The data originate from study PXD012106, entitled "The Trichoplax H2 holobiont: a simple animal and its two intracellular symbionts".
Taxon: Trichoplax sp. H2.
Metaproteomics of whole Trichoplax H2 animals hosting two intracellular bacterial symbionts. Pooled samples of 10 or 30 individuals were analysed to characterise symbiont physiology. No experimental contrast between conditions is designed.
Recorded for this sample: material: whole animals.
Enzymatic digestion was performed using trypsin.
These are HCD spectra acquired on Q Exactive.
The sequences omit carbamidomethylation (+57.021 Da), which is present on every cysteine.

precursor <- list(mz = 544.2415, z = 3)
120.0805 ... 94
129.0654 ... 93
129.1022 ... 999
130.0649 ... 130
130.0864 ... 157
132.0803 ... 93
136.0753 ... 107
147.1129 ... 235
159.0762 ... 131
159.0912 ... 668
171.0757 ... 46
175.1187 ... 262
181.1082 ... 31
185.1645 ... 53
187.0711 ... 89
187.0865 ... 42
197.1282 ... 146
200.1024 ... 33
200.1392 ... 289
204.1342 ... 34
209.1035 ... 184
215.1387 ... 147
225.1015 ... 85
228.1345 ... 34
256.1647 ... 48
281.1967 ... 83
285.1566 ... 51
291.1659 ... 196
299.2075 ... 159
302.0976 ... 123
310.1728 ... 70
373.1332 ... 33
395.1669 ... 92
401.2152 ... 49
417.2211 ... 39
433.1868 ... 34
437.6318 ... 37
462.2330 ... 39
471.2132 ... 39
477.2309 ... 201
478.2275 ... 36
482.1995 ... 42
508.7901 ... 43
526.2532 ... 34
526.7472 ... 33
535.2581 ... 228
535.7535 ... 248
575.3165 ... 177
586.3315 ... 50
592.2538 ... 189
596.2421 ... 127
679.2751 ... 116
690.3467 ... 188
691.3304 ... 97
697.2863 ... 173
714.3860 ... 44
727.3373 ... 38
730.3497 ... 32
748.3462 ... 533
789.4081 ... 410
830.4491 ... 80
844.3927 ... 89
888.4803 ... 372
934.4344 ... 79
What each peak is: 147.11 = y1 +K | 204.13 = y2 +G | 291.17 = y3 +S | 477.23 = y5 +GE | 592.25 = y6 +D | 691.33 = y7 +V | 748.35 = y8 +G | 934.43 = y9 +W | 209.10 = b2 +HA | 395.17 = b4 +AD | 482.20 = b5 +S | 596.24 = b6 +N | 697.29 = b7 +T | 129.10 = y1-H2O | 130.09 = y1-NH3 | 679.28 = b7-H2O | 433.19 = b8-H2O(2+) | 181.11 = a2 | 302.10 = DGE internal | 159.09 = Imm-W
Likeliest peptide: HAADSNTWGVDGESGK
Posterior probability: 99%
Elemental formula: C67H99N21O27
Calculated monoisotopic mass: 1629.7019 Da
Precursor mass error: +0.5 ppm
Share of listed intensity explained: 48%
Source protein: T-complex protein 1 subunit gamma (TRIADDRAFT_50033, B3RS97)